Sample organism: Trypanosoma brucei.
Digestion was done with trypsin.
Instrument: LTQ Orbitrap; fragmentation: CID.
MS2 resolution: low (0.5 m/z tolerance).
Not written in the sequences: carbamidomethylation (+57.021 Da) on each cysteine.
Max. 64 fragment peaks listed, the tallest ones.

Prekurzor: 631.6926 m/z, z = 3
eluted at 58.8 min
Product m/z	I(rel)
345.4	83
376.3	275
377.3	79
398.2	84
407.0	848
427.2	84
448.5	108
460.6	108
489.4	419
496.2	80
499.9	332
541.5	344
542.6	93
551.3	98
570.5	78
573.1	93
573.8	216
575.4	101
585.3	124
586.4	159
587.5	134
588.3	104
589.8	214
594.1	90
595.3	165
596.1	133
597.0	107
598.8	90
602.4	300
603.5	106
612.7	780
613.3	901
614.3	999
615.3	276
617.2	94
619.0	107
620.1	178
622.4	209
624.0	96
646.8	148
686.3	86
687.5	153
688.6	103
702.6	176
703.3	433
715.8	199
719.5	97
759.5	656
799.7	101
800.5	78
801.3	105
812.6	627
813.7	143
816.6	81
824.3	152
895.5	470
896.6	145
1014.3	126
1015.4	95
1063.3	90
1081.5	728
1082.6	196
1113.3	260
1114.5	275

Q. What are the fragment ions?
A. y_7^2 407.0 | b_10 1081.5 | b_14^2 759.5 | y_7 812.6 | b_9 895.5 | b_13^2 703.3 | y_4 489.4 | b_10^2 541.5 | y_8^2 499.9 | y_5 602.4 | y_3 376.3 | b_10 iso1 1082.6 | b_9 iso1 896.6 | y_7 iso1 813.7 | b_9^2 448.5 | y_5 iso1 603.5 | b_15^2 816.6 | y_3 iso1 377.3

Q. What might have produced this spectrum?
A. SPTPIQSIAWPILLNSR - 99%